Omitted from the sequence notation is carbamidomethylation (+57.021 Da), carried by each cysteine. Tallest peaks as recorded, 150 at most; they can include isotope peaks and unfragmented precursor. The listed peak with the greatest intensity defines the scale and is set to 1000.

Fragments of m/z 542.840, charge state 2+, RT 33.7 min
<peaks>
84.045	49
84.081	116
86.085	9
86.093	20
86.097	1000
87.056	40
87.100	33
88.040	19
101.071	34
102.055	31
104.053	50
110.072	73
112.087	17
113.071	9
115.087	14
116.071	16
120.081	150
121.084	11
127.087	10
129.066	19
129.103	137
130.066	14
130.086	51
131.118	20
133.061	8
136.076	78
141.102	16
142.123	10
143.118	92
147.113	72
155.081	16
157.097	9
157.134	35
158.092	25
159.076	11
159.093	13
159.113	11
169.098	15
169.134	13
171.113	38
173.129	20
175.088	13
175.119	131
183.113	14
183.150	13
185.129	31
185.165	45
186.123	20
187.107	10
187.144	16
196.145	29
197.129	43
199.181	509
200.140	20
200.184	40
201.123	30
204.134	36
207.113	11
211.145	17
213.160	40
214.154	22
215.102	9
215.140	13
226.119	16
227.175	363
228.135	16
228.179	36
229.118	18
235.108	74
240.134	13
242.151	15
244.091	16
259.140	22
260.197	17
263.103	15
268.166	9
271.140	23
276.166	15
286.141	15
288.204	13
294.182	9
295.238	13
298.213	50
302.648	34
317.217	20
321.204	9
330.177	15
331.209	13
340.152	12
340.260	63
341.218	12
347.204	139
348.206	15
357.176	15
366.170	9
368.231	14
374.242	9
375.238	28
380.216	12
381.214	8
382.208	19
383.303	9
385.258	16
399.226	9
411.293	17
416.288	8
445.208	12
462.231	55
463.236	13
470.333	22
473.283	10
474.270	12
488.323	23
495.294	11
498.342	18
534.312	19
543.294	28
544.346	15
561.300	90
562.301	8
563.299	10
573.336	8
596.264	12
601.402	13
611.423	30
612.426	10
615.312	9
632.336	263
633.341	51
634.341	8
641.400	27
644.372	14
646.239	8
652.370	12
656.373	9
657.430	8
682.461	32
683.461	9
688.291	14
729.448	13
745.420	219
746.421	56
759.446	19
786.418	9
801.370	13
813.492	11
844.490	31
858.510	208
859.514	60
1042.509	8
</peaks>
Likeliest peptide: LIILAVDATR - confident, 99%
Explained intensity: 60%; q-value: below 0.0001; Protein: Thioredoxin fold (A0A068YAD8); Position in protein: 72-81; Neutral mass: 1083.665 Da; Stretches of unproven order: none
Explained peaks: 86.097 (immonium L/I), 87.100 (immonium L/I iso1), 88.040 (immonium D), 112.087 (immonium R-17), 143.118 (int. AV-28), 157.134 (int. LA-28), 158.092 (y1-17), 171.113 (int. AV), 175.119 (y1), 185.129 (int. LA), 187.107 (int. VD-28), 199.181 (a2), 200.184 (a2 iso1), 215.102 (int. VD), 227.175 (b2), 228.179 (b2 iso1), 259.140 (y2-17), 276.166 (y2), 286.141 (int. AVD), 298.213 (int. ILA), 330.177 (y3-17), 340.260 (b3), 347.204 (y3), 348.206 (y3 iso1), 357.176 (int. AVDA), 399.226 (int. LAVD), 411.293 (int. IILA), 445.208 (y4-17), 462.231 (y4), 463.236 (y4 iso1), 561.300 (y5), 562.301 (y5 iso1), 615.312 (y6-17), 632.336 (y6), 633.341 (y6 iso1), 634.341 (y6 iso2), 745.420 (y7), 746.421 (y7 iso1), 858.510 (y8), 859.514 (y8 iso1)
Looks chimeric with: VGNMAILPLR (2+), giving 157.097 (b2), 271.140 (b3), 288.204 (y2), 385.258 (y3), 498.342 (y4), 611.423 (y5), 682.461 (y6)

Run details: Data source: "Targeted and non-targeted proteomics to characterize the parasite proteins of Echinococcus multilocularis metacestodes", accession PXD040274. Source organism: Echinococcus multilocularis. Sample conditions: material: metacestode vesicle tissue; method: nanoLC C18, Q Exactive, data-dependent label-free. Enzyme: trypsin. Fragmentation method: HCD.